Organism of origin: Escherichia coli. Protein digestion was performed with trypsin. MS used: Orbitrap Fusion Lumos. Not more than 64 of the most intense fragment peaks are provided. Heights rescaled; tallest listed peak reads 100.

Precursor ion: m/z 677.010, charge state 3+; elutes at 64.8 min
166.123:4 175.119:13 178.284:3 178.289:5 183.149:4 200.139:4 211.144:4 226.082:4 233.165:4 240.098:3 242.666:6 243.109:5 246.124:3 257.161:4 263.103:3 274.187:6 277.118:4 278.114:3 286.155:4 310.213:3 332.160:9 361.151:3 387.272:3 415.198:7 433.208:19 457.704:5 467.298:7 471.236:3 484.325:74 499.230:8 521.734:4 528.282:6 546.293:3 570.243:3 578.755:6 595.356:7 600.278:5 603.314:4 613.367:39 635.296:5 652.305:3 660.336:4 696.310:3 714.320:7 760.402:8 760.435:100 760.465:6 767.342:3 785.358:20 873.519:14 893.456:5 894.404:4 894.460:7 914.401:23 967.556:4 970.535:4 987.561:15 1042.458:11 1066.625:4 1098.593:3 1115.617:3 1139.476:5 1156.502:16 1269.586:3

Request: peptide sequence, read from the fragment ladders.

The precursor is at m/z 677.010, its charge is 3+, and its neutral mass is 2028.008 Da.

The y series is read from the C-terminus and starts from water plus a proton (19.018):
y1 175.119: +156.101 = R
y2 274.187: +99.068 = V
y3 387.272: +113.085 = L/I
y4 484.325: +97.053 = P
y5 613.367: +129.042 = E
y6 760.435: +147.068 = F
y7 873.519: +113.084 = L/I
y8 987.561: +114.042 = N
y9 1115.617: +128.056 = Q
Subtract the last y ion from the whole peptide (MH+): 913.40 = an open gap

The b ions, taken from the N-terminus, build up from a proton (1.007):
b2 263.103: +262.096 = maybe D + F, or M + M; order not shown
b4 499.230: +236.127 = maybe H + V; order not shown
b5 600.278: +101.048 = T
b6 714.320: +114.042 = N
b7 785.358: +71.038 = A
b8 914.401: +129.043 = E
b9 1042.458: +128.057 = Q
b10 1156.502: +114.044 = N
b11 1269.586: +113.084 = L/I

So far the sequence reads (262.096 Da)(236.127 Da)TNAEQNLFEPLVR, with masses in place of the unread parts. L stands for leucine or isoleucine, which have the same mass.

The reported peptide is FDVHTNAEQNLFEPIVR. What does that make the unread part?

- FD: calculated 262.095, observed 262.096
- VH: calculated 236.127, observed 236.127
Calculated mass 2028.006 Da; observed 2028.008 Da.

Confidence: 99%
Fragment ions:
y1+ 175.12
internal-PI-CO 183.15
internal-PI 211.14
y4++ 242.67
internal-QN 243.11
y2-NH3+ 257.16
b2+ 263.10
y2+ 274.19
internal-FE 277.12
internal-PIV 310.21
y3+ 387.27
b8++ 457.70
y4-NH3+ 467.30
a4+ 471.24
y4+ 484.33
b4+ 499.23
b9++ 521.73
b10-NH3++ 570.24
b10++ 578.76
y5-H2O+ 595.36
b5+ 600.28
y5+ 613.37
b11++ 635.30
b6-H2O+ 696.31
b6+ 714.32
y6+ 760.44
b7-H2O+ 767.34
b7+ 785.36
y7+ 873.52
b8+ 914.40
y8-NH3+ 970.54
y8+ 987.56
b9+ 1042.46
y9-NH3+ 1098.59
y9+ 1115.62
b10-NH3+ 1139.48
b10+ 1156.50
b11+ 1269.59